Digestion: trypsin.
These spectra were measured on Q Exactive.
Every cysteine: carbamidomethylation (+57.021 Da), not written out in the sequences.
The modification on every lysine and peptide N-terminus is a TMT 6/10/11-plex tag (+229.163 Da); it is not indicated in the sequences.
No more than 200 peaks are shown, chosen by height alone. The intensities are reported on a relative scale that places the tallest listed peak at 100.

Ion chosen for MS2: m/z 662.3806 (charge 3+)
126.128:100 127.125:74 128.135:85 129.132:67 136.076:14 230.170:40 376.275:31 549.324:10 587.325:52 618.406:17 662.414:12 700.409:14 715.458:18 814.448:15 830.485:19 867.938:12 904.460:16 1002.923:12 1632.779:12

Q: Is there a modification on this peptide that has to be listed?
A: No, none.

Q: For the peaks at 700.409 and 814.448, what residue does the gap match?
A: The step is 114.039; asparagine (N) has residue mass 114.043 and matches it.

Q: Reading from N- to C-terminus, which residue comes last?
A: Lysine, K.

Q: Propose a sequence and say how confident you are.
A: LEDLNSQLQPLEK
P(correct): 99%

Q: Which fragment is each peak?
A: 126.128 -> reporter ion | 128.135 -> reporter ion | 127.125 -> reporter ion | 129.132 -> reporter ion | 587.325 -> b3 | 230.170 -> cleaved tag | 376.275 -> y1 | 715.458 -> y4 | 618.406 -> y3 | 814.448 -> b5 | 700.409 -> b4

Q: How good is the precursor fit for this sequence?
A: The mass error is -2.4 ppm, as the calculated m/z is 662.3822.

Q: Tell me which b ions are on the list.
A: b3, b4 and b5.